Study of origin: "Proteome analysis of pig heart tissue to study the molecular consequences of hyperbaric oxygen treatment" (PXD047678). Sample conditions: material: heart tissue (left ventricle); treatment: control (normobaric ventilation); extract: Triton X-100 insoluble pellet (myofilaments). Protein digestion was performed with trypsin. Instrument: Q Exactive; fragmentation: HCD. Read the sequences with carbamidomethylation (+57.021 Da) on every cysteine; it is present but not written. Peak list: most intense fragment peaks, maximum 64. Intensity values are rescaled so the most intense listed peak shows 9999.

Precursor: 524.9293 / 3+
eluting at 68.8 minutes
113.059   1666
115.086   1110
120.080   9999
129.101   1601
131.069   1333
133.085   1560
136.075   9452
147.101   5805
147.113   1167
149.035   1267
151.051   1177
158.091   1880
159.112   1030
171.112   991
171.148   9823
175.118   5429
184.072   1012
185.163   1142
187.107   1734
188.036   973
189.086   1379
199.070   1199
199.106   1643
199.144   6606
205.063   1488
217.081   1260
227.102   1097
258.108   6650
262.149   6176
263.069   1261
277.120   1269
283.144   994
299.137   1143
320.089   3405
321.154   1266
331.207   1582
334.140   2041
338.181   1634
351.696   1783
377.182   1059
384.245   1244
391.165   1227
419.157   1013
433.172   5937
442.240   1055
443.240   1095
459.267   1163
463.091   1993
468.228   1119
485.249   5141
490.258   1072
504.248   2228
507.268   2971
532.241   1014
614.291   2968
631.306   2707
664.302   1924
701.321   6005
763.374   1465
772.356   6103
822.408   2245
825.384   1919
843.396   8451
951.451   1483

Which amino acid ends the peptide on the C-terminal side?
The residue is arginine (R).

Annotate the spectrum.
175.118 y1, 338.181 y2, 485.249 y3, 614.291 y4, 701.321 y5, 772.356 y6, 843.396 y7, 199.144 b2, 631.306 b6, 158.091 y1-NH3, 321.154 y2-NH3, 299.137 y4-NH3++, 825.384 y7-H2O, 171.148 a2, 171.112 int(IG), 189.086 int(SE-CO), 199.070 int(SE-H2O), 205.063 int(GM(ox)), 217.081 int(SE), 263.069 int(M(ox)D), 277.120 int(EF), 320.089 int(GM(ox)D), 419.157 int(GM(ox)DV), 433.172 int(IGM(ox)D), 120.080 imm(F), 136.075 imm(Y)

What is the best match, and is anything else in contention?
VVIGM(ox)DVAASEFYR
How sure: 99%